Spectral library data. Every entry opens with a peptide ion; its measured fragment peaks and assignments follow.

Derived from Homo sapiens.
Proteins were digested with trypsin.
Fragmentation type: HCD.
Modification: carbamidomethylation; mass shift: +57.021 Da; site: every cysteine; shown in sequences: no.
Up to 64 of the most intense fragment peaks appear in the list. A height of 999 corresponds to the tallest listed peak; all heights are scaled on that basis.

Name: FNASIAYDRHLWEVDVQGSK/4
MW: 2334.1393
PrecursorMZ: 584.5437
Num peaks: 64
101.071 62 imm. Q
102.055 79 imm. E
103.054 68
104.053 137
110.071 88 imm. H
120.081 999 imm. F
129.102 138 y1-H2O
130.050 145
130.065 48
130.086 74 y1-NH3
133.061 47
136.076 128 imm. Y
147.076 212
147.112 119 y1
158.092 44 internal NA-CO
159.091 105 imm. W
173.128 102 internal SI-CO
183.113 44 internal SI-H2O
186.087 64 internal NA
199.071 42
201.123 174 internal SI
217.098 102
226.082 83
227.066 63
229.118 69 internal EV
234.144 39 y2
244.093 181
246.092 40
255.109 50
261.119 238
262.118 115 b2
288.117 99
291.166 82 y3
312.155 50
334.140 46
375.132 68
392.158 53
401.207 56
402.200 54 y4-NH3
419.226 60 y4
518.293 57 y5
532.200 53
550.207 44
633.322 112 y6
643.301 44
645.284 94
663.297 107
668.337 39 y17(3+)
672.838 36
685.349 59
692.014 44 y18(3+)
701.350 103 b18(3+)
701.597 91
732.387 94 y7
770.376 37
776.384 62 y13-NH3(2+)
777.373 39
794.334 39
861.428 98 y8
866.427 111 y14(2+)
901.945 150 y15(2+)
942.463 40
958.487 40 y16(2+)
1047.508 62 y9
Estimated confidence: very high

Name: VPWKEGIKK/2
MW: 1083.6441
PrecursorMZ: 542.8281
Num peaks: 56
110.071 16
123.941 17
129.102 236 y1-H2O
130.086 51 y1-NH3
146.867 15
147.113 138 y1
151.456 18
159.091 46 imm. W
169.133 97 a2
175.119 27
186.124 32
189.881 18
197.129 92 b2
208.064 128
218.150 20
231.018 29
232.061 38
238.550 20
244.093 27
255.020 30
256.144 31 internal PW-CO
264.675 22
274.014 40
275.009 32
275.208 47 y2
284.009 112
284.140 53 internal PW
298.154 31
299.991 25
315.040 95
317.017 33
347.829 26
357.180 21
420.244 87
423.067 33
429.208 32
444.770 55 y7(2+)
445.314 46 y4
453.978 30
465.958 26
484.292 110 y8-H2O(2+)
493.227 49
493.295 999 y8(2+)
496.990 33
514.300 97
533.820 43 p-H2O(2+)
534.311 28 p-NH3(2+)
556.338 28 y5-H2O
574.353 35 y5
702.452 164 y6
782.457 32 a7
810.443 41 b7
839.475 38
888.527 287 y7
985.590 106 y8
986.575 42
Estimated confidence: very high

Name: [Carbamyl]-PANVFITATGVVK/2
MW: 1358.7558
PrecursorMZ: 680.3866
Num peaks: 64
110.072 81
113.071 326 a1
120.081 315 imm. F
129.102 229 y1-H2O
130.086 132 y1-NH3
136.076 100
141.066 637 b1
147.113 233 y1
175.119 73
183.149 270
184.108 112 a2
185.165 78
186.124 118
196.145 136
197.129 193
199.181 470
201.123 74
211.144 172
212.103 521 b2
214.155 454
224.139 351
225.123 96
227.175 355
242.150 584
244.166 200
246.181 105 y2
281.124 109
283.140 155
298.151 117 a3
326.146 999 b3
337.224 144
338.206 82 y7(2+)
355.234 367
358.214 70
380.194 160
397.220 130 a4
402.273 113 y4
425.214 646 b4
430.301 95
484.254 93
502.295 145
503.320 159 y5
511.273 138
527.260 146
572.280 102 b5
574.276 107
574.366 131
646.379 69
672.371 70
673.359 107
675.404 463 y7
744.392 134
788.487 492 y8
793.446 255
857.480 72
906.513 95
935.556 932 y9
1003.582 785
1021.524 238
1034.629 128 y10
1116.664 90
1117.686 76
1134.604 151
1148.663 96 y11
Estimated confidence: very high

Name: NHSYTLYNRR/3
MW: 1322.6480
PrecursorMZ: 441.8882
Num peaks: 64
110.071 178 imm. H
112.087 24 imm. R-NH3
136.075 101 imm. Y
162.066 15
165.077 19
166.061 21
175.119 92 y1
179.093 39
187.144 16
190.061 34
207.087 65
217.070 19
218.056 17
223.107 95 internal SY-CO
224.114 64 a2
235.082 281 b2-NH3
251.102 36 internal SY
252.109 233 b2
296.152 18 y4-NH3(2+)
304.666 19 y4(2+)
305.088 16
322.114 20 b3-NH3
339.141 14 b3
352.150 29 internal SYT
361.208 23 y5(2+)
397.871 179
401.198 18
403.875 289 y9(3+)
407.203 128
409.867 21
410.531 26
411.732 67 y6(2+)
415.203 14
415.872 28
416.535 99
418.531 15
422.209 40
424.205 29
424.535 297
428.235 69 y3-NH3
430.210 163
430.540 438
435.886 32 p-H2O(3+)
436.214 330 p-NH3(3+)
445.262 19 y3
493.263 219 y7(2+)
514.765 21
527.774 60 y8-H2O(2+)
528.769 23
536.779 999 y8(2+)
541.772 92
546.785 16
548.295 15
551.187 16
558.248 16
567.251 20
591.298 124 y4-NH3
605.308 50 y9(2+)
608.321 21 y4
610.295 24
610.805 18
704.384 44 y5-NH3
805.431 66 y6-NH3
916.446 28
Estimated confidence: very high